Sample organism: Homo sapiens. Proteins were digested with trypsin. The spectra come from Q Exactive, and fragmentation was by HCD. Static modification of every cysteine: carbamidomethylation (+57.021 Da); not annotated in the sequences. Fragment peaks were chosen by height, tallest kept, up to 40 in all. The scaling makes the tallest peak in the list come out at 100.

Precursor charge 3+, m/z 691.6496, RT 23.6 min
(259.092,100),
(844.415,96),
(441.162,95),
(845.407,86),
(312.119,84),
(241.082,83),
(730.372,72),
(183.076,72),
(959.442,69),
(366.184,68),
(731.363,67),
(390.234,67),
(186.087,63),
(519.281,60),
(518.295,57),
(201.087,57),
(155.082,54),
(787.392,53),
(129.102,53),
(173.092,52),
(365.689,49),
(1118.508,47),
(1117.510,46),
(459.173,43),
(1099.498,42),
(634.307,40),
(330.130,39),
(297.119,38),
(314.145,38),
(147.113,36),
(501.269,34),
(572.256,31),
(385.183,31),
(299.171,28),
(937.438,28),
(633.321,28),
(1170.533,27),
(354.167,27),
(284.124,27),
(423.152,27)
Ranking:
#1 EAEELGQQAGTN(+0.98)GGPDQGSVK, high
PTMs: deamidation on N12
Formula: C83H133N25O37
Bonds covered: 13 of 20
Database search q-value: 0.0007
Organism: Homo sapiens
Order not fixed by the main ion series: E1-A2, G6-A9, G10-T11, G18-V20
Peak annotations: {"129.102": "y1-H2O", "147.113": "y1", "155.082": "int GP", "173.092": "a2", "183.076": "b2-H2O", "186.087": "int GQ", "201.087": "b2", "241.082": "int EE-H2O", "259.092": "int EE", "299.171": "int LGQ", "312.119": "b3-H2O", "314.145": "int GQQ", "330.130": "b3", "365.689": "y7++", "385.183": "int GQQA", "390.234": "y4", "441.162": "b4-H2O", "459.173": "b4", "501.269": "y5-NH3", "518.295": "y5", "572.256": "b5", "633.321": "y6", "730.372": "y7", "787.392": "y8", "844.415": "y9", "959.442": "y10", "1099.498": "y12-H2O", "1117.510": "y12", "1118.508": "y12 M+1", "1170.533": "y13-H2O"}